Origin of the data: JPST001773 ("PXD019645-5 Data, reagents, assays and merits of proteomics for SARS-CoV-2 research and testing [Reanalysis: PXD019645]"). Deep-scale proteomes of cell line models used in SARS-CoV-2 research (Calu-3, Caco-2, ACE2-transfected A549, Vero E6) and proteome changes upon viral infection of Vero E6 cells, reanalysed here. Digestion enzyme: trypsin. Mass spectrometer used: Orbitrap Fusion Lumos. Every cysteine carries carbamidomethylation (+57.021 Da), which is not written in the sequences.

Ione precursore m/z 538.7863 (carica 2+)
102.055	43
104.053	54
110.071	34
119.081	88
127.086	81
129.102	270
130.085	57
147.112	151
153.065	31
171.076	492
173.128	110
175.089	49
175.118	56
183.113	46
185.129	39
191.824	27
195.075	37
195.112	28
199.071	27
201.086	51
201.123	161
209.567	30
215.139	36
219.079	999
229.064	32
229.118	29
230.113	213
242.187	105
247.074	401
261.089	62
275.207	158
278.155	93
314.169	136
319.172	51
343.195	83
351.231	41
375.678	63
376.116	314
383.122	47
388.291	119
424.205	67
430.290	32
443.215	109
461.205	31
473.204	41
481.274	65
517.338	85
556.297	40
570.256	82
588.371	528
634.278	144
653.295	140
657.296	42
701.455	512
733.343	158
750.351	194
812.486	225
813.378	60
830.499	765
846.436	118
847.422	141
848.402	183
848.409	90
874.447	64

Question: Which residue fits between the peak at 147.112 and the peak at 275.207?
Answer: The peaks are 128.095 apart, matching lysine (K) with residue mass 128.095.

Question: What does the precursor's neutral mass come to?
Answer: From (m/z − 1.00728) × 2 we get 1075.558 Da.

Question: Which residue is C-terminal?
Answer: K = lysine.

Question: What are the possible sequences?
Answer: DMEIAELKK (99%)

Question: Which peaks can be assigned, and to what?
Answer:
219.079,a2+
830.499,y7+
588.371,y5+
701.455,y6+
247.074,b2+
376.116,b3+
129.102,y1-H2O+
812.486,y7-H2O+
275.207,y2+
147.112,y1+
314.169,internal-EIA
388.291,y3+
443.215,internal-EIAE
242.187,internal-LK
517.338,y4+
481.274,y8++
261.089,internal-ME
130.085,y1-NH3+
104.053,imm(M)
201.086,internal-AE
102.055,imm(E)
351.231,y6++
185.129,internal-IA
229.064,b2-H2O+

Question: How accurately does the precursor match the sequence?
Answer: Theoretical m/z = 538.7864, thus error = -0.3 ppm.

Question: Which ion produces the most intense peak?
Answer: Ion: a2+. m/z: 219.079. Corresponds to the first 2 residues (DM), charge 1+, minus CO.

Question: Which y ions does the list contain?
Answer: y1, y2, y3, y4, y5, y6, y7 and y8.